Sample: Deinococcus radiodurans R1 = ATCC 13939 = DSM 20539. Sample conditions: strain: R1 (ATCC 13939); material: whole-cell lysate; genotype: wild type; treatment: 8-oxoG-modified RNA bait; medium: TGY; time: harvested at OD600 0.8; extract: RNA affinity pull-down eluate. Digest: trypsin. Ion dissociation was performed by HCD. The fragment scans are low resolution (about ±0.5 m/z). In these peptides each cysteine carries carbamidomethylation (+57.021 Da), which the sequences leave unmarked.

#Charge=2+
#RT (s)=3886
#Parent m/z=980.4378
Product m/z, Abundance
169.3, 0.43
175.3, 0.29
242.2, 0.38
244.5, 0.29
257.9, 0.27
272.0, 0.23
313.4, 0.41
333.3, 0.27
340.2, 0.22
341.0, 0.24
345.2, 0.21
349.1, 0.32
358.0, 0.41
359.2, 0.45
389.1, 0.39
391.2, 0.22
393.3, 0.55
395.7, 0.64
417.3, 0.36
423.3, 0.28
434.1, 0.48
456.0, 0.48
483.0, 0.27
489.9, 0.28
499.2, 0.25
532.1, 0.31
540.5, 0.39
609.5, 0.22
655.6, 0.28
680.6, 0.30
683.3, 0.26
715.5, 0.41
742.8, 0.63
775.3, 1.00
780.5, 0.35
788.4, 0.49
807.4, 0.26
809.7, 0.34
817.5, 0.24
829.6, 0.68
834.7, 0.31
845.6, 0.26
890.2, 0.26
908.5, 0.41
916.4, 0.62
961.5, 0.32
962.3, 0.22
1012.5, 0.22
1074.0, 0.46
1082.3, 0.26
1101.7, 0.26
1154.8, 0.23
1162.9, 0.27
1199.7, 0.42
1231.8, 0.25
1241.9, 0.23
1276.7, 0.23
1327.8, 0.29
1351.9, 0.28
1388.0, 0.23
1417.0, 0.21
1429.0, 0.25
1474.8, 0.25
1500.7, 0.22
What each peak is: y1 (175.3), y3 (389.1), y6 (680.6), y8 (908.5), y14 (1474.8), b4 (358.0), b8 (807.4), y5-H2O (499.2), b4-H2O (340.2), b4-NH3 (341.0)
Call: NAGDQSFSGSTDLYAGDVR
Confidence: 0.90
Modifications: none
Chemical formula: C81H122N24O33
Monoisotopic mass: 1958.8606 Da
Explained intensity: 14%
Bonds covered: 7 of 18
Protein match: DUF4139 domain-containing protein (DR_1923, Q9RT43)
Residues: 218-236
Species: Deinococcus radiodurans
Stretches of unproven order: N1-D4, S6-S8, G9-T11, D12-L13, Y14-G16, D17-V18